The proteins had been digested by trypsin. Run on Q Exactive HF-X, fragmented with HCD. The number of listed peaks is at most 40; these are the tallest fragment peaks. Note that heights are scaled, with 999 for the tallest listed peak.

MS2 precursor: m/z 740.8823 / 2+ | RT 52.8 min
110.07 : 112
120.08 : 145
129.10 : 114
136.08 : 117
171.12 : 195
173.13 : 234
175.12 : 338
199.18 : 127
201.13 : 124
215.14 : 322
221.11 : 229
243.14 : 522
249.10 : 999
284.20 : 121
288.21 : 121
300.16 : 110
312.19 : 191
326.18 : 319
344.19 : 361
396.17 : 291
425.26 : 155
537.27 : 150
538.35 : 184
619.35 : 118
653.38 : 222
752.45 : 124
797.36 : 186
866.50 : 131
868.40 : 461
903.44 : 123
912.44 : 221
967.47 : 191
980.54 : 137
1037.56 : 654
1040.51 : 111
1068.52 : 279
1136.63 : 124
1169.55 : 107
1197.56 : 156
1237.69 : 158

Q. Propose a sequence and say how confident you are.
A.
1. IGLETVAMEGEGFK: 0.99

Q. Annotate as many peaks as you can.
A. 868.40 [y8]; 344.19 [int LET]; 326.18 [int LET-H2O]; 1068.52 [y10]; 171.12 [b2]; 967.47 [y9]; 797.36 [y7]; 1197.56 [y11]; 537.27 [y5]; 120.08 [F immonium]; 284.20 [b3]; 129.10 [y1-H2O]; 300.16 [int GLE]

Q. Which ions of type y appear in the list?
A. y5, y7, y8, y9, y10 and y11.

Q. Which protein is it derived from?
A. PTS glucose transporter subunit IIA (ypqE, A0A1D2KY84, Brochothrix thermosphacta), residues 87 to 100.

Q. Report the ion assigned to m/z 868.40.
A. The peak at m/z 868.40 comes from y8, that is, the last 8 residues (AMEGEGFK), charge 1+.